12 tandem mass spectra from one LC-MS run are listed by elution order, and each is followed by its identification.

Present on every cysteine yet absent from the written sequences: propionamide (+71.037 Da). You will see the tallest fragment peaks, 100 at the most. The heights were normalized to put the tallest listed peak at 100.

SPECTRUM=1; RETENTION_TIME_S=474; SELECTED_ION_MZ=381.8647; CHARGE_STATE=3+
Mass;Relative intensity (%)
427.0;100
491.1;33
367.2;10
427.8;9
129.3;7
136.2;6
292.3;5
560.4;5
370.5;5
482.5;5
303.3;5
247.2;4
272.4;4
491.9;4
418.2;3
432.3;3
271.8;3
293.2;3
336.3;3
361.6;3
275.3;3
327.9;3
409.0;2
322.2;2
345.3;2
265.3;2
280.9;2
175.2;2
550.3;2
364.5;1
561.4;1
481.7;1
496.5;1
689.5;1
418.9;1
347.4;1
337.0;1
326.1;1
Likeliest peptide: YKYEQEKR 0.99
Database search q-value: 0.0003
Assigned peaks:
y2 303.3
y3 432.3
y4 560.4
y5 689.5
y5(2+) 345.3
y6(2+) 427.0
y7(2+) 491.1
b2 292.3
b2-NH3 275.3
y4 13C 561.4

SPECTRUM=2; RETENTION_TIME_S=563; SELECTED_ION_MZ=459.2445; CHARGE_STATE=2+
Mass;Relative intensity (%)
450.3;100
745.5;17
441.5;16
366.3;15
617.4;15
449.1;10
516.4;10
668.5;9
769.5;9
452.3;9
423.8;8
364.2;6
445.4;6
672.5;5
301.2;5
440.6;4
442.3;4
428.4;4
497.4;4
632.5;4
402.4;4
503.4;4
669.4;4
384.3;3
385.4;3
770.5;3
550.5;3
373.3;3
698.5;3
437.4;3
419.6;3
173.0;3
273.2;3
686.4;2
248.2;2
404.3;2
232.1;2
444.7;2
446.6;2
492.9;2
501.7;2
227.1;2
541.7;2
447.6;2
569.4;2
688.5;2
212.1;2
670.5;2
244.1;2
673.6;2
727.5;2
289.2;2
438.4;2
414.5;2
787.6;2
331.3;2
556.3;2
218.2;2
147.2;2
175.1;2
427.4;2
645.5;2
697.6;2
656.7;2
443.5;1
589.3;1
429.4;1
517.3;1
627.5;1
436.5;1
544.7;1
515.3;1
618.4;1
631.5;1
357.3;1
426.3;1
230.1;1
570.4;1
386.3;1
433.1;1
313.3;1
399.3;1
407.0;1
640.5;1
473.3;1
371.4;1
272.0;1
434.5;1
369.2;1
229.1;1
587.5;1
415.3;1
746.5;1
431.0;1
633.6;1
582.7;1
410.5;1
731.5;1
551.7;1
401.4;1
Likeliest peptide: ATGATANVGR 0.99
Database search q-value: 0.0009
Assigned peaks:
y2 232.1
y4 445.4
y5 516.4
y6 617.4
y8 745.5
y8(2+) 373.3
y9(2+) 423.8
b4 301.2
b5 402.4
b8 686.4
b5-H2O 384.3
b8-H2O 668.5
a4 273.2
prec-H2O(2+) 450.3
y5 13C 517.3
y6 13C 618.4
y8 13C 746.5

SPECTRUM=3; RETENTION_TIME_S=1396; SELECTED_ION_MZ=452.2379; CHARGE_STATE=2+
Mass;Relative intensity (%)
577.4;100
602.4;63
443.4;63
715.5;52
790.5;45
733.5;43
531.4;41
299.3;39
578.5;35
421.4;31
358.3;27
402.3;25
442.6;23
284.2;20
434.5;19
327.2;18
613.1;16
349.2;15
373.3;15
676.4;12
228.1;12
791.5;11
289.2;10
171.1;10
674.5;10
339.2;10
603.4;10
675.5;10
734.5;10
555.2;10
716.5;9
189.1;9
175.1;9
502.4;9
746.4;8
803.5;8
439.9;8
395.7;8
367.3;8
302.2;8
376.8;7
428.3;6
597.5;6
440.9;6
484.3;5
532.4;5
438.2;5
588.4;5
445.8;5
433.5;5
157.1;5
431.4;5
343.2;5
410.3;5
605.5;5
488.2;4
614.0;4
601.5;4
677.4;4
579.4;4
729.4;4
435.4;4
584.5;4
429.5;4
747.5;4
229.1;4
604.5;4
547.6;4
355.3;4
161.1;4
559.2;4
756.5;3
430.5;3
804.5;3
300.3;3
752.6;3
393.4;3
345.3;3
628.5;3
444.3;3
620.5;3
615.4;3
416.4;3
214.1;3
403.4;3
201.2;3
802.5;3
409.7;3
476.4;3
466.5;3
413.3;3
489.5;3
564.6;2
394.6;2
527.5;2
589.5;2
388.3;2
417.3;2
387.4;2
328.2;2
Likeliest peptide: IGGVEVCR 0.95
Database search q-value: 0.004
Assigned peaks:
y1 175.1
y2 349.2
y4 577.4
y4(2+) 289.2
y5 676.4
y6 733.5
y7 790.5
y7(2+) 395.7
b2 171.1
b3 228.1
b4 327.2
b7 729.4
y1-H2O 157.1
prec-H2O(2+) 443.4
y4 13C 578.5
y5 13C 677.4
y6 13C 734.5
y7 13C 791.5

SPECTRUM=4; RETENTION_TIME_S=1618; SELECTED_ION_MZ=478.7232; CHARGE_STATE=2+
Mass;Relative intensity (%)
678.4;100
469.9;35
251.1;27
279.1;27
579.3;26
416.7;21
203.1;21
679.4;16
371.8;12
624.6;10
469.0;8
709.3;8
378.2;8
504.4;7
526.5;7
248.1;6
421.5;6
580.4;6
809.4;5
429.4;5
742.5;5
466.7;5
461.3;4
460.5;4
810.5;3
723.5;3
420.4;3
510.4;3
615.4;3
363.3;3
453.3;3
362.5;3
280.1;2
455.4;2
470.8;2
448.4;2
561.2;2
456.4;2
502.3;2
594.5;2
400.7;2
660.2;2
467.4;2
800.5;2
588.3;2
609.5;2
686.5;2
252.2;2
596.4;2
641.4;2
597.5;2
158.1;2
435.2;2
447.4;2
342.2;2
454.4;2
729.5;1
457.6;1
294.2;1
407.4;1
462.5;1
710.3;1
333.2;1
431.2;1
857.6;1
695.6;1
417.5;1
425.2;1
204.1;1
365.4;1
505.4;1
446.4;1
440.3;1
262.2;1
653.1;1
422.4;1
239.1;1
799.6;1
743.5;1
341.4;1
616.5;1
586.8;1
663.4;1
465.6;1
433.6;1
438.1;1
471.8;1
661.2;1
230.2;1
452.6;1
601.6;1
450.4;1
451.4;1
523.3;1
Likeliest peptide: FMVTDDTK 0.99
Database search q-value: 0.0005
Assigned peaks:
y2 248.1
y3 363.3
y5 579.3
y6 678.4
y7 809.4
b2 279.1
b3 378.2
b6 709.3
a2 251.1
prec-H2O(2+) 469.9
y5 13C 580.4
y6 13C 679.4
b6 13C 710.3
y7 13C 810.5

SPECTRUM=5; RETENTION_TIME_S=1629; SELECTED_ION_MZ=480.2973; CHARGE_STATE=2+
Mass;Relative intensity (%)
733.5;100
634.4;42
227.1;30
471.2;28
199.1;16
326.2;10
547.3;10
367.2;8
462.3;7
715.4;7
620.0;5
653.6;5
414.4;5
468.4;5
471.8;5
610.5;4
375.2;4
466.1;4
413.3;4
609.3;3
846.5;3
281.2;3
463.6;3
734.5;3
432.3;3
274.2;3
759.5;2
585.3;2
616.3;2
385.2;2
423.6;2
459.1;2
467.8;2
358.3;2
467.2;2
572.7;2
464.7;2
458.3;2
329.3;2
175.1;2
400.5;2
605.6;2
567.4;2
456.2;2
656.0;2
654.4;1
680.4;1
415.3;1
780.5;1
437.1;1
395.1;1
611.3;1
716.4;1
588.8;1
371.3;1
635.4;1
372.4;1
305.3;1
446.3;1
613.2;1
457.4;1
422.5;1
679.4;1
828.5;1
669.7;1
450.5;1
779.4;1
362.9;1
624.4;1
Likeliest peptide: ILVSATTVR 0.99
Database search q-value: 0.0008
Assigned peaks:
y2 274.2
y3 375.2
y5 547.3
y6 634.4
y7 733.5
y7(2+) 367.2
y8 846.5
b2 227.1
b3 326.2
b4 413.3
b6 585.3
y6-H2O 616.3
y7-H2O 715.4
a2 199.1
prec-H2O(2+) 471.2
y6 13C 635.4
y7 13C 734.5

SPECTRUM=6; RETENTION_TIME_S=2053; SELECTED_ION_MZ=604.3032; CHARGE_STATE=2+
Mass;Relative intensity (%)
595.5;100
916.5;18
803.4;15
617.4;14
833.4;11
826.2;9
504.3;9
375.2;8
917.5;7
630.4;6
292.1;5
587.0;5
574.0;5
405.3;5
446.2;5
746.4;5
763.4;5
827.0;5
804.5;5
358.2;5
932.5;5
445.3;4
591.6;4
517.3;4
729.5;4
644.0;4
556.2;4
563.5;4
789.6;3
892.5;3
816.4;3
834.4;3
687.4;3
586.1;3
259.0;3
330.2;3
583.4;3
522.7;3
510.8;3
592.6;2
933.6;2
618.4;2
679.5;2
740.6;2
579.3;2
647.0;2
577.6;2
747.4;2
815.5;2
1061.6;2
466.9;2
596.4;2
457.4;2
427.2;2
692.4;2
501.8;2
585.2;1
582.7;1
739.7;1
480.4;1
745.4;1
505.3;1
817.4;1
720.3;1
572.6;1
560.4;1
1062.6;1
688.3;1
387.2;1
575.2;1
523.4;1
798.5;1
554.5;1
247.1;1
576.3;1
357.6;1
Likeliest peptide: QM(+15.99)VSELESLR 0.99
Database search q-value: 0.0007
Assigned peaks:
y4 504.3
y5 617.4
y6 746.4
y8 932.5
y6-NH3 729.5
b2-NH3 259.0
b4-NH3 445.3
b6-NH3 687.4
y7 or b7 833.4
prec-H2O(2+) 595.5
y4 13C 505.3
y5 13C 618.4
b6-NH3 13C 688.3
y6 13C 747.4
y8 13C 933.6

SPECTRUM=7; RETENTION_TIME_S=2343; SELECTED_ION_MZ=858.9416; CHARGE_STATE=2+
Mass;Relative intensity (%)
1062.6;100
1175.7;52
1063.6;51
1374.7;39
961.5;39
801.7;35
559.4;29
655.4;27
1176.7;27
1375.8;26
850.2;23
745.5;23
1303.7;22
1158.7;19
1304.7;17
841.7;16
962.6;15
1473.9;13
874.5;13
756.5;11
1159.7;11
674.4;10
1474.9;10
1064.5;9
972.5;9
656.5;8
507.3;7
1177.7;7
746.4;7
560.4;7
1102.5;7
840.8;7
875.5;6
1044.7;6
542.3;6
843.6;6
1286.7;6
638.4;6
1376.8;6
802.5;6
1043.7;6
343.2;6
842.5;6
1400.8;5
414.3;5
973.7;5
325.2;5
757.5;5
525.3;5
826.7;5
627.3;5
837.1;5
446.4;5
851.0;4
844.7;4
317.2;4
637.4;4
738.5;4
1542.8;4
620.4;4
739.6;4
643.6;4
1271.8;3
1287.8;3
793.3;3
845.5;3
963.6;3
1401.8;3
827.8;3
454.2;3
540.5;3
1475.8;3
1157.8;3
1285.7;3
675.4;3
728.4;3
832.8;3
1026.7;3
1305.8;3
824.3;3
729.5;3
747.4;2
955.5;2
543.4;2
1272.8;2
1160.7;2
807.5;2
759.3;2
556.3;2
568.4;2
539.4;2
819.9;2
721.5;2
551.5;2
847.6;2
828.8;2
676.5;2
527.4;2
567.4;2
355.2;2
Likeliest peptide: DKVAQITSEADLEAAR 0.99
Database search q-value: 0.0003
Assigned peaks:
y3 317.2
y4 446.4
y5 559.4
y6 674.4
y7 745.5
y8 874.5
y9 961.5
y10 1062.6
y11 1175.7
y12 1303.7
y13 1374.7
y14 1473.9
y15(2+) 801.7
b3 343.2
b4 414.3
b6 655.4
b7 756.5
b8 843.6
b9 972.5
b10 1043.7
b11 1158.7
b12 1271.8
b13 1400.8
b15 1542.8
y10-H2O 1044.7
y11-H2O 1157.8
y12-H2O 1285.7
y12-NH3 1286.7
b5-NH3 525.3
b6-H2O 637.4
b6-NH3 638.4
b7-H2O 738.5
b9-NH3 955.5
b10-NH3 1026.7
prec-H2O(2+) 850.2
y5 13C 560.4
b6 13C 656.5
y6 13C 675.4
y7 13C 746.4
b7 13C 757.5
y8 13C 875.5
y9 13C 962.6
b9 13C 973.7
y10 13C 1063.6
b11 13C 1159.7
y11 13C 1176.7
b12 13C 1272.8
y12-NH3 13C 1287.8
y12 13C 1304.7
y13 13C 1375.8
b13 13C 1401.8
y14 13C 1474.9

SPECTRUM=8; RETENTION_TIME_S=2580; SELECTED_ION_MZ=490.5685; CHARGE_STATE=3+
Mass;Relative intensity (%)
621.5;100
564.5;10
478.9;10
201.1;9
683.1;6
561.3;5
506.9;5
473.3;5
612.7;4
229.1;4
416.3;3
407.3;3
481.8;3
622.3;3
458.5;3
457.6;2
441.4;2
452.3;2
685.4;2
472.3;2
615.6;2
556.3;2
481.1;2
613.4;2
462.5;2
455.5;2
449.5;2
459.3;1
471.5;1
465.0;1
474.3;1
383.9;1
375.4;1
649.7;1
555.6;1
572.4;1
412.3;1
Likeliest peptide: DLNDAQKEDFFK 0.99
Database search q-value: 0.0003
Assigned peaks:
y3 441.4
y4 556.3
y5 685.4
y6(2+) 407.3
y9(2+) 564.5
y10(2+) 621.5
a2 201.1

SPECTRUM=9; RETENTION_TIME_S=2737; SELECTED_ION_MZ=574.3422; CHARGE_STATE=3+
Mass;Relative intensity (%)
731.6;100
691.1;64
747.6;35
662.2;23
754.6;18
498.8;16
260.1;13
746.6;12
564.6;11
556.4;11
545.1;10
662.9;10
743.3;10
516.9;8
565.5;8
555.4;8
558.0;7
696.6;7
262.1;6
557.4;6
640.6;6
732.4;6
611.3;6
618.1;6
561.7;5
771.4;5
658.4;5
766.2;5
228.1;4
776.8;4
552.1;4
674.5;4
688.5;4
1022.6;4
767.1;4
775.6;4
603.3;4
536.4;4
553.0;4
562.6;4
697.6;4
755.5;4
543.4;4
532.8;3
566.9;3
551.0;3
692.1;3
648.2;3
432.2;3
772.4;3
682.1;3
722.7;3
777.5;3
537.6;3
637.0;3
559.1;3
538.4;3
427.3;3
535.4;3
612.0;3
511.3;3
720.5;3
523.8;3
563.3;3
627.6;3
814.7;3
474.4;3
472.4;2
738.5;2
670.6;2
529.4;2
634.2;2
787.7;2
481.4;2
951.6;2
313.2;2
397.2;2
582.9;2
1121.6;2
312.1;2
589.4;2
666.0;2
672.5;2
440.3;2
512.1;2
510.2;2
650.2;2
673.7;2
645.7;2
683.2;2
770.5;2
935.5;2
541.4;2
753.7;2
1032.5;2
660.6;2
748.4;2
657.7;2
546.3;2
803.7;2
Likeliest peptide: GGIIGGHLFVAKPVDIK 0.99
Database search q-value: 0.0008
Assigned peaks:
y2 260.1
y4 474.4
y7 770.5
y12(2+) 662.2
y13(2+) 691.1
y14(2+) 747.6
y14(3+) 498.8
b3 228.1
b10 951.6
b11 1022.6
b15(2+) 731.6
y10-H2O(2+) 556.4

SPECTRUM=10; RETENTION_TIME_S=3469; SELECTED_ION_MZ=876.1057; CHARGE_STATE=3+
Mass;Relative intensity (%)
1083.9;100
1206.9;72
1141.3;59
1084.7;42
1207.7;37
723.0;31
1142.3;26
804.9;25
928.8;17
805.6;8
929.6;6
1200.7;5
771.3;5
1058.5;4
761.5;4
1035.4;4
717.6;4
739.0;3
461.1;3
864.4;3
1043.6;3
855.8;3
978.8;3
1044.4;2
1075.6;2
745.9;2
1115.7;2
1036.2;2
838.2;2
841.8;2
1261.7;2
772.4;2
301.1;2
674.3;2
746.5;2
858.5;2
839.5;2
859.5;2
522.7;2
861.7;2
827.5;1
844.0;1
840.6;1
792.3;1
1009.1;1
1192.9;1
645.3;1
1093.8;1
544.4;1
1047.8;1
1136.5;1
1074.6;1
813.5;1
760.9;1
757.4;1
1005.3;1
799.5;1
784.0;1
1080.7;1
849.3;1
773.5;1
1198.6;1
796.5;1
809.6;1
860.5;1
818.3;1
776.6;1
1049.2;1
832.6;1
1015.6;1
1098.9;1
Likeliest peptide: DVMDPNVTTYGFDKPTSTIIVNAK 0.99
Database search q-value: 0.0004
Assigned peaks:
y10 1043.6
y13(2+) 717.6
y14(2+) 745.9
y17(2+) 928.8
y19(2+) 1035.4
y20(2+) 1083.9
y20(3+) 723.0
y21(2+) 1141.3
y22(2+) 1206.9
y22(3+) 804.9
b4 461.1
b7 771.3
b7 13C 772.4
y10 13C 1044.4

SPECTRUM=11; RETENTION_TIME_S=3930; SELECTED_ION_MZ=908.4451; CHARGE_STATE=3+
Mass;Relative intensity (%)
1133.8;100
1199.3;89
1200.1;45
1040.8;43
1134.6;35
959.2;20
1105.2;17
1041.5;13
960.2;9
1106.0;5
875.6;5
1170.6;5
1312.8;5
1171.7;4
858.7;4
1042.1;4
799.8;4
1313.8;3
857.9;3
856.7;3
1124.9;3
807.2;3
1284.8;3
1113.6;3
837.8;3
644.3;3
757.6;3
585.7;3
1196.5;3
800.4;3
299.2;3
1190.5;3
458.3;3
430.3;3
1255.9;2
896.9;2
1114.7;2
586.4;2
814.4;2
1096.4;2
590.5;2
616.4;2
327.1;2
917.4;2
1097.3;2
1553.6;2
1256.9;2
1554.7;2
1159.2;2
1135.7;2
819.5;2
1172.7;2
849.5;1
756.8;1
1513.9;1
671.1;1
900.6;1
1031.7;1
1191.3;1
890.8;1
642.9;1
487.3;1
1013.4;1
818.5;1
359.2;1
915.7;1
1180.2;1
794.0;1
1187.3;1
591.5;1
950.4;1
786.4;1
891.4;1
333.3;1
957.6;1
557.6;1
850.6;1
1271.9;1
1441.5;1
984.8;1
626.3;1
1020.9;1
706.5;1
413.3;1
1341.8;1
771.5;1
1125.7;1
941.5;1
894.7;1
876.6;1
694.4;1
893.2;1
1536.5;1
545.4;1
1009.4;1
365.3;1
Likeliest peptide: VGGIMGEYSDSDTAGIGPVVLDKEWK 0.99
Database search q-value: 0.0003
Assigned peaks:
y9 1113.6
y10 1170.6
y10(2+) 585.7
y15(2+) 814.4
y16(2+) 857.9
y18(2+) 959.2
y19(2+) 1040.8
y20(2+) 1105.2
y21(2+) 1133.8
y22(2+) 1199.3
y22(3+) 799.8
y23(2+) 1255.9
y25(2+) 1312.8
y25(3+) 875.6
b5 458.3
b7 644.3
b8 807.2
b11 1096.4
y6-H2O 800.4
a4 299.2
b11 13C 1097.3
y9 13C 1114.7
y10 13C 1171.7

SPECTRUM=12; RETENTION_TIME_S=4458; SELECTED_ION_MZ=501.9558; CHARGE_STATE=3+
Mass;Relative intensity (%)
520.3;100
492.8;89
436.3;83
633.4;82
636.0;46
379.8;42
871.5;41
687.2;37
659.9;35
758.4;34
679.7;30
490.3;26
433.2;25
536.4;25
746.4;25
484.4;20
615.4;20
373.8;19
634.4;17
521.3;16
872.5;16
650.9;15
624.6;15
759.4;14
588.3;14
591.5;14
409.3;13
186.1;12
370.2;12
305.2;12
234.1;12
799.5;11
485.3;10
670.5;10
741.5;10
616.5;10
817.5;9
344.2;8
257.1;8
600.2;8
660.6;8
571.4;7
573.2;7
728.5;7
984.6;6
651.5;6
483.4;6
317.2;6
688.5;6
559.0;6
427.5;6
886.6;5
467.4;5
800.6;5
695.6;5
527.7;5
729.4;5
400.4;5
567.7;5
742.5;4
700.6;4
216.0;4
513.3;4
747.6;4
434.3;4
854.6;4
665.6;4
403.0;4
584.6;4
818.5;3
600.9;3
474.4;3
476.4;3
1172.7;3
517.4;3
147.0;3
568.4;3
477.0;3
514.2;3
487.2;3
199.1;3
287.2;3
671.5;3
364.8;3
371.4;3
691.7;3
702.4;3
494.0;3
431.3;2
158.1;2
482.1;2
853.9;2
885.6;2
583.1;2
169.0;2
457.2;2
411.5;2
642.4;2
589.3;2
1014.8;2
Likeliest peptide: NAALFAVALLSQASK 0.99
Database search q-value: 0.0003
Assigned peaks:
y1 147.0
y2 234.1
y3 305.2
y4 433.2
y5 520.3
y6 633.4
y7 746.4
y7(2+) 373.8
y8 817.5
y8(2+) 409.3
y12(2+) 624.6
y13(2+) 659.9
b2 186.1
b3 257.1
b4 370.2
b5 517.4
b6 588.3
b7 687.2
b7(2+) 344.2
b8 758.4
b8(2+) 379.8
b9 871.5
b9(2+) 436.3
b10 984.6
b10(2+) 492.8
b11(2+) 536.4
b13(2+) 636.0
b14(2+) 679.7
y8-H2O 799.5
y13-H2O(2+) 650.9
b2-NH3 169.0
b12-H2O(2+) 591.5
b14-H2O(2+) 670.5
a2 158.1
y12-H2O(2+) or y6-H2O 615.4
b4 13C 371.4
y4 13C 434.3
y5 13C 521.3
b6 13C 589.3
y6 13C 634.4
y7 13C 747.6
b8 13C 759.4
y8-H2O 13C 800.6
y8 13C 818.5
b9 13C 872.5

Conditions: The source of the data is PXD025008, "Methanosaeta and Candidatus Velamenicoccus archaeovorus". Differential ultracentrifugation (10 000 S and 100 S), protein extraction, SDS-PAGE with 10 slices per lane, in-gel trypsin digestion, C18 ZipTip cleanup, Easy-nLC II nano-HPLC with LTQ Orbitrap Velos MS/MS. Proteins were cut into peptides with trypsin. Fragmentation by CID; spectra measured on LTQ Orbitrap Velos. Fragment tolerance: 0.5 m/z.